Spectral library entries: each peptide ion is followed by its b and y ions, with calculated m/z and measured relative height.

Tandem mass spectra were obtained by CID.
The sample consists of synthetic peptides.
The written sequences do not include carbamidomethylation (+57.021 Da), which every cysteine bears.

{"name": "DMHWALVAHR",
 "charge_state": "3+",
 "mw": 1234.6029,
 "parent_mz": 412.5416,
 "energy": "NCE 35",
 "moz": [156.5926,175.1190,192.1111,241.6453,247.0747,298.1874,312.1779,333.7059,377.6707,383.2150,384.1336,426.7456,427.2049,462.7234,482.2834,495.2750,531.2529,560.7953,570.2130,595.3674,641.2501,666.4045,754.3341,853.4025],
 "y": [20,40,70,160,10,50,170,20,120,699,180,90,70,30,320,999,40,370,30,40,180,10,340,50],
 "label": ["y_2(2+)","y_1","y_3(2+)","y_4(2+)","b_2","y_5(2+)","y_2","y_6(2+)","b_6(2+)","y_3","b_3","y_7(2+)","b_7(2+)","b_8(2+)","y_4","y_8(2+)","b_9(2+)","y_9(2+)","b_4","y_5","b_5","y_6","b_6","b_7"]}

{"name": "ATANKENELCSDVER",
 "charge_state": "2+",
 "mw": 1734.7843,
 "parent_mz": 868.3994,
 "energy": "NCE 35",
 "moz": [304.1616,358.1721,365.1799,403.2299,439.7055,486.2671,504.2267,518.2569,605.2889,609.7746,615.3097,667.2881,689.8170,716.8223,729.3526,746.8384,765.3196,781.3436,782.3570,832.8809,858.3952,878.4036,971.4792,1007.4462,1121.4891,1131.5099,1218.5419,1250.5317,1333.5688,1378.6267,1432.6373,1492.6697,1561.6799,1563.7068],
 "y": [30,40,10,340,20,60,20,90,340,10,200,30,250,20,90,360,579,40,430,190,240,450,130,300,999,70,20,929,300,130,40,30,90,40],
 "label": ["y_2","b_4","b_7(2+)","y_3","y_7(2+)","b_5","y_8(2+)","y_4","y_5","b_11(2+)","b_6","b_12(2+)","y_11(2+)","b_13(2+)","b_7","y_12(2+)","y_6","b_14(2+)","y_13(2+)","y_14(2+)","b_8","y_7","b_9","y_8","y_9","b_10","b_11","y_10","b_12","y_11","b_13","y_12","b_14","y_13"]}

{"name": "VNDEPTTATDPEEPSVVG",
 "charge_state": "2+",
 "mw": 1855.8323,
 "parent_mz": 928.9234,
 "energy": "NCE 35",
 "moz": [458.1881,587.3035,656.2886,757.3363,813.3989,828.3734,1029.4735,1044.4480,1100.5106,1201.5583,1270.5433,1399.6587,1682.7391],
 "y": [240,50,60,140,959,210,210,999,150,100,70,400,40],
 "label": ["b_4","y_6","b_6","b_7","y_8","b_8","y_10","b_10","y_11","y_12","b_12","y_14","b_16"]}

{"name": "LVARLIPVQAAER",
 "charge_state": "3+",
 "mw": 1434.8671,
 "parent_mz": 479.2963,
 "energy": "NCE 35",
 "moz": [175.1190,213.1598,223.6215,277.1947,284.1969,287.6508,304.1616,333.7367,337.1850,375.1987,382.2631,385.7114,431.7973,440.2980,442.2534,446.2358,495.8266,531.3452,553.3820,566.8637,574.2944,576.8460,612.3646,631.3850,661.8988,666.4661,673.3628,763.5189,770.4155,862.5873],
 "y": [90,110,20,240,20,200,60,410,30,290,380,999,490,170,170,569,529,440,140,180,609,60,699,50,70,749,90,10,629,140],
 "label": ["y_1","b_2","y_4(2+)","b_5(2+)","b_3","y_5(2+)","y_2","b_6(2+)","y_6(2+)","y_3","b_7(2+)","y_7(2+)","b_8(2+)","b_4","y_8(2+)","y_4","b_9(2+)","b_10(2+)","b_5","b_11(2+)","y_5","y_10(2+)","y_11(2+)","b_12(2+)","y_12(2+)","b_6","y_6","b_7","y_7","b_8"]}

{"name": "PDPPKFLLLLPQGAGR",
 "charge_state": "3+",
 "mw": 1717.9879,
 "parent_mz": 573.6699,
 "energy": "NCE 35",
 "moz": [213.0870,293.1588,310.1397,349.7008,360.1990,398.2236,407.1925,454.7657,488.2576,511.3077,519.3269,535.2875,585.3104,616.3761,680.4054,682.3559,698.3944,705.4350,744.4347,753.9614,795.4399,811.4785,908.5240,924.5625,1021.6081,1134.6921],
 "y": [100,320,10,70,100,10,50,80,60,290,20,30,999,30,40,20,110,20,20,619,40,80,60,20,110,120],
 "label": ["b_2","y_6(2+)","b_3","y_7(2+)","y_4","b_7(2+)","b_4","b_8(2+)","y_5","b_9(2+)","y_10(2+)","b_5","y_6","b_11(2+)","b_12(2+)","b_6","y_7","y_13(2+)","b_14(2+)","y_14(2+)","b_7","y_8","b_8","y_9","b_9","b_10"]}

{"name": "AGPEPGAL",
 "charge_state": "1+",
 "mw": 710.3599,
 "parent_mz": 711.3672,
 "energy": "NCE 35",
 "moz": [226.1186,355.1612,357.2133,452.2140,509.2354,580.2725,583.3086,640.3301],
 "y": [70,40,999,40,70,649,240,20],
 "label": ["b_3","b_4","y_4","b_5","b_6","b_7","y_6","y_7"]}

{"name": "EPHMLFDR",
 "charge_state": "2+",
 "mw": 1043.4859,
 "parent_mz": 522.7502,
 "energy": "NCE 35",
 "moz": [175.1190,290.1459,409.7025,437.2143,458.2289,495.2020,550.2984,608.2861,681.3389,818.3978,870.3815],
 "y": [40,30,999,60,130,30,70,10,20,10,30],
 "label": ["y_1","y_2","y_6(2+)","y_3","y_7(2+)","b_4","y_4","b_5","y_5","y_6","b_7"]}

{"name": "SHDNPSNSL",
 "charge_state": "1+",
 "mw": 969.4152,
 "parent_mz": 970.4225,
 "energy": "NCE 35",
 "moz": [333.1768,340.1252,420.2089,454.1681,517.2617,551.2208,631.3046,638.2529,746.3315,752.2958,839.3278,883.3904],
 "y": [20,50,20,799,789,140,330,200,70,759,999,70],
 "label": ["y_3","b_3","y_4","b_4","y_5","b_5","y_6","b_6","y_7","b_7","b_8","y_8"]}

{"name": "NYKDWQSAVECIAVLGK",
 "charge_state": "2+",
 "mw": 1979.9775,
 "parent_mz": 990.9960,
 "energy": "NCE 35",
 "moz": [317.2183,406.2085,416.2867,445.2442,487.3239,494.7784,521.2354,530.2970,573.8130,600.4079,611.2804,637.8423,691.2957,707.3148,730.8820,747.8377,760.4386,783.3563,788.3954,832.8905,835.3734,852.4429,889.4811,917.9432,922.4053,933.9745,993.4424,1059.5867,1092.5109,1146.6188,1221.5535,1274.6772,1381.5841,1460.7566,1494.6682,1565.7053,1575.7836,1664.7737,1703.8785,1777.8578,1834.8793],
 "y": [180,40,140,20,200,10,240,10,60,80,30,40,50,220,80,30,340,100,20,70,320,999,699,40,120,170,20,360,320,989,170,470,60,539,150,110,549,330,40,150,20],
 "label": ["y_3","b_3","y_4","y_8(2+)","y_5","y_9(2+)","b_4","y_10(2+)","y_11(2+)","y_6","b_10(2+)","y_12(2+)","b_11(2+)","b_5","y_13(2+)","b_12(2+)","y_7","b_13(2+)","y_14(2+)","b_14(2+)","b_6","y_15(2+)","y_8","b_16(2+)","b_7","y_16(2+)","b_8","y_10","b_9","y_11","b_10","y_12","b_11","y_13","b_12","b_13","y_14","b_14","y_15","b_15","b_16"]}

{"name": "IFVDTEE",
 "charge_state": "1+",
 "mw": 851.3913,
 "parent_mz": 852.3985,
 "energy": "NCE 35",
 "moz": [261.1598,360.2282,378.1507,475.2551,493.1776,576.3028,592.2460,705.3454,739.3145],
 "y": [30,30,30,190,100,250,260,999,50],
 "label": ["b_2","b_3","y_3","b_4","y_4","b_5","y_5","b_6","y_6"]}

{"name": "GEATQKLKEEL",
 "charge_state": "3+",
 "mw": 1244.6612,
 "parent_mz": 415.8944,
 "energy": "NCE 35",
 "moz": [132.1019,187.0713,258.1085,359.1561,364.7005,380.2342,487.2147,493.2693,494.7873,518.2820,530.3058,557.7906,631.3661],
 "y": [20,160,20,30,10,20,10,10,120,20,999,260,10],
 "label": ["y_1","b_2","b_3","b_4","b_7(2+)","y_6(2+)","b_5","b_9(2+)","y_8(2+)","y_4","y_9(2+)","b_10(2+)","y_5"]}